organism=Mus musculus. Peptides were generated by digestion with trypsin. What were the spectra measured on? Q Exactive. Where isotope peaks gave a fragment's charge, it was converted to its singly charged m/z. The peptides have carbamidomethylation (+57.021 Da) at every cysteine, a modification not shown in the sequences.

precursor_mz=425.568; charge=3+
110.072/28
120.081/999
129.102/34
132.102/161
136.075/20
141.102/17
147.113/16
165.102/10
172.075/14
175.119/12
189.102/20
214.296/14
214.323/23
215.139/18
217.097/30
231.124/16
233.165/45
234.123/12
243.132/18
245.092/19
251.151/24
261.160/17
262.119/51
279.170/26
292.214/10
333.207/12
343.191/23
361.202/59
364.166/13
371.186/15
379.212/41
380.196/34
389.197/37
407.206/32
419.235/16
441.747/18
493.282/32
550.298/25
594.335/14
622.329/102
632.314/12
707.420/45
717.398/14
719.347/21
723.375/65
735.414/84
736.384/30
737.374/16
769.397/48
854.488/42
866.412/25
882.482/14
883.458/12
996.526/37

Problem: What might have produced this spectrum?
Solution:
* NKHLEIFNFL (99%)

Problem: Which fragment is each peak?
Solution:
m/z 132.102: y1
m/z 279.170: y2
m/z 622.329: b5
m/z 735.414: b6
m/z 882.482: b7
m/z 441.747: b7²⁺
m/z 996.526: b8
m/z 261.160: y2-H2O
m/z 717.398: b6-H2O
m/z 594.335: a5
m/z 707.420: a6
m/z 854.488: a7
m/z 215.139: LE-CO internal
m/z 234.123: FN-CO internal
m/z 243.132: LE internal
m/z 251.151: HL internal
m/z 262.119: FN internal
m/z 380.196: HLE internal
m/z 110.072: imm H
m/z 120.081: imm F